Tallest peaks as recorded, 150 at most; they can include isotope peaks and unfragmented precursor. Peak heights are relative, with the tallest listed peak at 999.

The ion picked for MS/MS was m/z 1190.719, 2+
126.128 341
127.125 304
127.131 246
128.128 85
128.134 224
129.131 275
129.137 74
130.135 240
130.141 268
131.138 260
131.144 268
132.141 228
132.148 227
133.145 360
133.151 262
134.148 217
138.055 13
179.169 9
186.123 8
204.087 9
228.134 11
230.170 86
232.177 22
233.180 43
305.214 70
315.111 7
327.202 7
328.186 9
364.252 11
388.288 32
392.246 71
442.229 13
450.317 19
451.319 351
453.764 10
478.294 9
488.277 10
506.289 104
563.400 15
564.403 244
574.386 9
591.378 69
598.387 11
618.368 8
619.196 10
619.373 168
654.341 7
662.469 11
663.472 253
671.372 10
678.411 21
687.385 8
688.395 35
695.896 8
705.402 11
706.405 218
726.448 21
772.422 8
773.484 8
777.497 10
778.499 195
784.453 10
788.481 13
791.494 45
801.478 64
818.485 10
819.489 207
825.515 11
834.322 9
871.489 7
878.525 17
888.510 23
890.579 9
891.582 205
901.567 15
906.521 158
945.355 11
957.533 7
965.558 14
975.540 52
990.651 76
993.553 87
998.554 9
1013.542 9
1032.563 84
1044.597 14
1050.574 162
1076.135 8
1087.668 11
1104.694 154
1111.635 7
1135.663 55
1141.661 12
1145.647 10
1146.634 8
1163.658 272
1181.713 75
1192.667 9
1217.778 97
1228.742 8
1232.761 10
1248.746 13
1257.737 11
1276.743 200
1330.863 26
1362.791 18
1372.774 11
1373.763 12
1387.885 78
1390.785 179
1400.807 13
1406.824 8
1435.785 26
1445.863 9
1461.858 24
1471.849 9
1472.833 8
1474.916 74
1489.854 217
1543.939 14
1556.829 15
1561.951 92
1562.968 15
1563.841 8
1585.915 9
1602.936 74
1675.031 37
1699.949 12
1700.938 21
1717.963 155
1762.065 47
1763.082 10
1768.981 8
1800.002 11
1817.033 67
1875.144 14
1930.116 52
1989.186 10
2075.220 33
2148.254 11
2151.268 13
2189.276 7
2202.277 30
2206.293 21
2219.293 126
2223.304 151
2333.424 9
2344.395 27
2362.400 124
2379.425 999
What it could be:
1) [TMTpro]-SNLSLSSGLLNVLDVLK[TMTpro] (high, 99%)
Modified residues: a TMTpro tag on the N-terminus and a TMTpro tag on K17
Formula: C94[13C]14H188N22[15N]4O32
Monoisotopic mass: 2379.4234 Da
Explained intensity: 80%
Backbone bonds with an ion: 16 of 16
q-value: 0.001
Source protein: Guanine deaminase (Gda, Q9WTT6)
Taxon: Rattus norvegicus
Cleavage: one end was not made by the enzyme
Residues whose order the peaks leave open: none
Peak assignments:
- reporter ion, 126.128
- reporter ion, 127.125
- reporter ion, 127.131
- reporter ion, 128.128
- reporter ion, 128.134
- reporter ion, 129.131
- reporter ion, 129.137
- reporter ion, 130.135
- reporter ion, 130.141
- reporter ion, 131.138
- reporter ion, 131.144
- reporter ion, 132.141
- reporter ion, 132.148
- reporter ion, 133.145
- reporter ion, 133.151
- reporter ion, 134.148
- NL internal, 228.134
- whole tag, 305.214
- LNV internal, 327.202
- VLD internal, 328.186
- a1, 364.252
- b1, 392.246
- NVLD internal, 442.229
- y1, 451.319
- a2, 478.294
- b2-H2O, 488.277
- b2, 506.289
- y2, 564.403
- a3, 591.378
- b3, 619.373
- y3, 663.472
- a4, 678.411
- b4-H2O, 688.395
- b4, 706.405
- y4, 778.499
- a5, 791.494
- b5-H2O, 801.478
- b5, 819.489
- a6, 878.525
- b6-H2O, 888.510
- y5, 891.582
- b6, 906.521
- a7, 965.558
- b7-H2O, 975.540
- y6, 990.651
- b7, 993.553
- b8-H2O, 1032.563
- b8, 1050.574
- y7-NH3, 1087.668
- y7, 1104.694
- a9, 1135.663
- b9-H2O, 1145.647
- b9-NH3, 1146.634
- b9, 1163.658
- prec-H2O++, 1181.713
- y8, 1217.778
- a10, 1248.746
- b10, 1276.743
- y9, 1330.863
- a11, 1362.791
- b11-H2O, 1372.774
- b11-NH3, 1373.763
- y10, 1387.885
- b11, 1390.785
- a12, 1461.858
- b12-H2O, 1471.849
- b12-NH3, 1472.833
- y11, 1474.916
- b12, 1489.854
- y12-H2O, 1543.939
- y12, 1561.951
- b13-NH3, 1585.915
- b13, 1602.936
- y13, 1675.031
- b14-H2O, 1699.949
- b14-NH3, 1700.938
- b14, 1717.963
- y14, 1762.065
- y14 isotope, 1763.082
- b15-NH3, 1800.002
- b15, 1817.033
- y15, 1875.144
- b16, 1930.116
- y16, 1989.186

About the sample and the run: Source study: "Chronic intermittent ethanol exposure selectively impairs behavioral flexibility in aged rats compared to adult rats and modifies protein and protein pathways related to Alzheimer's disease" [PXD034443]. Species: Rattus norvegicus. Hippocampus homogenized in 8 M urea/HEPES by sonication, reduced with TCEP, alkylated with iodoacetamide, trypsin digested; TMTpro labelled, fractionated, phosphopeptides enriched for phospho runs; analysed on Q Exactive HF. Recorded for this sample: material: hippocampus; time: young adult (8 weeks old at start); tmt mix: ethanol gavage and water gavage rats; fraction: 21. Proteins were proteolysed with trypsin. The measurements were made on Q Exactive HF.